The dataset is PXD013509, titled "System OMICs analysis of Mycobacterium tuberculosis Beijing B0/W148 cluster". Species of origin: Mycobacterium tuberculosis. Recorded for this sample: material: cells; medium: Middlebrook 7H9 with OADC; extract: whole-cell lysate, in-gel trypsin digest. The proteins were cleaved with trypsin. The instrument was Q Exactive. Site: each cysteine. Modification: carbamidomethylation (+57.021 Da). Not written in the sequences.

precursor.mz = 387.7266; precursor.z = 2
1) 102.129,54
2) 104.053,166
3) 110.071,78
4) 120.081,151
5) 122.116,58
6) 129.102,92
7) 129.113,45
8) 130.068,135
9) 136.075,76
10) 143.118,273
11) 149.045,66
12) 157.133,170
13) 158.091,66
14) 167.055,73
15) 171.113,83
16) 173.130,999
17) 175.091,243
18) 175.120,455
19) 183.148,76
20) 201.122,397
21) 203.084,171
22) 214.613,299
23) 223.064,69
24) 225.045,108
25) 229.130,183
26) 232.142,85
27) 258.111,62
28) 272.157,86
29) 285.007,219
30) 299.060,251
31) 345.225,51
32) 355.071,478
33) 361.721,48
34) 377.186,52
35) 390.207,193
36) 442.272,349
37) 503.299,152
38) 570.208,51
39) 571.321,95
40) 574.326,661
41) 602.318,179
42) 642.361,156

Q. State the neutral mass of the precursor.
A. Mass (neutral) 773.439 Da, computed as (m/z − 1.00728) × 2.

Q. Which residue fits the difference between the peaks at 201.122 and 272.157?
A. The spacing of 71.035 matches alanine (A), whose residue mass is 71.037.

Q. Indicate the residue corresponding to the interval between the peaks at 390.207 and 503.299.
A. The difference is 113.092, which corresponds to leucine or isoleucine (L/I), residue mass 113.084.

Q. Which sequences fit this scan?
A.
- SLAISQR 0.90

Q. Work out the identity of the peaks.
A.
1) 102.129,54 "n/a"
2) 104.053,166 "n/a"
3) 110.071,78 "n/a"
4) 120.081,151 "n/a"
5) 122.116,58 "n/a"
6) 129.102,92 "n/a"
7) 129.113,45 "R immonium"
8) 130.068,135 "n/a"
9) 136.075,76 "n/a"
10) 143.118,273 "n/a"
11) 149.045,66 "n/a"
12) 157.133,170 "n/a"
13) 158.091,66 "y1-17"
14) 167.055,73 "n/a"
15) 171.113,83 "n/a"
16) 173.130,999 "a2"
17) 175.091,243 "n/a"
18) 175.120,455 "y1"
19) 183.148,76 "n/a"
20) 201.122,397 "b2"
21) 203.084,171 "n/a"
22) 214.613,299 "n/a"
23) 223.064,69 "n/a"
24) 225.045,108 "n/a"
25) 229.130,183 "n/a"
26) 232.142,85 "n/a"
27) 258.111,62 "n/a"
28) 272.157,86 "b3"
29) 285.007,219 "n/a"
30) 299.060,251 "n/a"
31) 345.225,51 "n/a"
32) 355.071,478 "n/a"
33) 361.721,48 "n/a"
34) 377.186,52 "n/a"
35) 390.207,193 "y3"
36) 442.272,349 "n/a"
37) 503.299,152 "y4"
38) 570.208,51 "n/a"
39) 571.321,95 "n/a"
40) 574.326,661 "y5"
41) 602.318,179 "n/a"
42) 642.361,156 "n/a"